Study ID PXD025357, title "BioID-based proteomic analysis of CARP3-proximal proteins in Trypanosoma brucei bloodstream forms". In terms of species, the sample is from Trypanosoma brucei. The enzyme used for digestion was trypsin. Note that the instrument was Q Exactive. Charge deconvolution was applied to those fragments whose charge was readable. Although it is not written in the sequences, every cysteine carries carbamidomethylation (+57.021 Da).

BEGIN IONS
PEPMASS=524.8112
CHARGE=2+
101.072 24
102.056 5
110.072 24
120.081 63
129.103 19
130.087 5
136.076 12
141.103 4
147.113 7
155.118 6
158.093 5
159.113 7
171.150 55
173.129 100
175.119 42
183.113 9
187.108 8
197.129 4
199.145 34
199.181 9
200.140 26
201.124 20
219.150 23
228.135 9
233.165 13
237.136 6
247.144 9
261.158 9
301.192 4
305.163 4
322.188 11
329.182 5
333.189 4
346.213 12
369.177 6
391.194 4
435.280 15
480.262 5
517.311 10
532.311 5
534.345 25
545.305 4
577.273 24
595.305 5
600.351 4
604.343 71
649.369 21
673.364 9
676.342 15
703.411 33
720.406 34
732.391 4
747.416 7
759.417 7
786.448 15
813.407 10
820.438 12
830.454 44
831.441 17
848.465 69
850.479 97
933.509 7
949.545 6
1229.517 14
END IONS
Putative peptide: VVFVSSLAAR (prob. 99%)
PTMs: none | Theoretical neutral mass: 1047.6077 Da | Precursor error: +0.2 ppm | Share of listed intensity explained: 36% | Backbone bonds with an ion: 6 of 9 | Protein: 3-dehydrosphinganine reductase (Tb10.70.3240, Q38BJ6) | Residues: 174-183 | Order taken from the database: S6-A9
Ions assigned:
120.081  immonium F
158.093  y1-NH3
171.150  a2
175.119  y1
199.145  b2
346.213  b3
517.311  y5
532.311  b5
604.343  y6
703.411  y7
850.479  y8
949.545  y9